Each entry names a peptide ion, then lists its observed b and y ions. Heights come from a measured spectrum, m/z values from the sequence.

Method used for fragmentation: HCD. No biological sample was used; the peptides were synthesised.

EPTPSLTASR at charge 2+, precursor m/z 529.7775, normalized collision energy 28
175.119: 28 <y1>
227.103: 17 <b2>
262.151: 63 <y2>
328.150: 24 <b3>
333.188: 150 <y3>
366.206: 999 <y7^2>
416.730: 286 <y8^2>
434.236: 397 <y4>
465.256: 25 <y9^2>
547.320: 200 <y5>
634.352: 213 <y6>
731.405: 594 <y7>
832.452: 145 <y8>

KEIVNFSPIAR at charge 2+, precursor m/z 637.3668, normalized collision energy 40
175.119: 539 <y1>
246.156: 88 <y2>
258.145: 295 <b2>
359.240: 21 <y3>
371.229: 248 <b3>
456.293: 329 <y4>
470.297: 98 <b4>
543.325: 414 <y5>
584.340: 20 <b5>
690.393: 458 <y6>
731.409: 12 <b6>
804.436: 999 <y7>
818.441: 14 <b7>
903.505: 862 <y8>
1016.589: 564 <y9>
1145.631: 349 <y10>

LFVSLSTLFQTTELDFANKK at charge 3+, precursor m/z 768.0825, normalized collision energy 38
147.113: 110 <y1>
261.160: 999 <b2>
275.208: 98 <y2>
360.228: 56 <b3>
389.251: 166 <y3>
460.288: 193 <y4>
607.356: 282 <y5>
721.370: 67 <y12^2>
722.383: 196 <y6>
777.912: 67 <y13^2>
835.467: 136 <y7>
964.510: 147 <y8>
1065.557: 259 <y9>
1166.605: 350 <y10>
1294.664: 165 <y11>
1441.732: 351 <y12>
1554.816: 65 <y13>

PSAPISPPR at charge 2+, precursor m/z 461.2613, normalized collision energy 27
175.119: 15 <y1>
185.092: 158 <b2>
256.129: 234 <b3>
272.172: 6 <y2>
285.174: 3 <y5^2>
333.700: 303 <y6^2>
353.182: 18 <b4>
369.219: 227 <y7^2>
369.224: 227 <y3>
412.735: 2 <y8^2>
456.257: 197 <y4>
466.266: 19 <b5>
553.298: 14 <b6>
569.341: 103 <y5>
650.351: 6 <b7>
666.393: 999 <y6>
737.430: 264 <y7>
824.462: 344 <y8>

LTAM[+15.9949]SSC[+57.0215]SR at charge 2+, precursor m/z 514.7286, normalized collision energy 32
175.119: 490 <y1>
215.139: 574 <b2>
372.144: 255 <y6^2>
407.663: 273 <y7^2>
458.187: 143 <y8^2>
509.214: 193 <y4>
596.246: 999 <y5>
743.281: 456 <y6>
814.318: 835 <y7>
915.366: 253 <y8>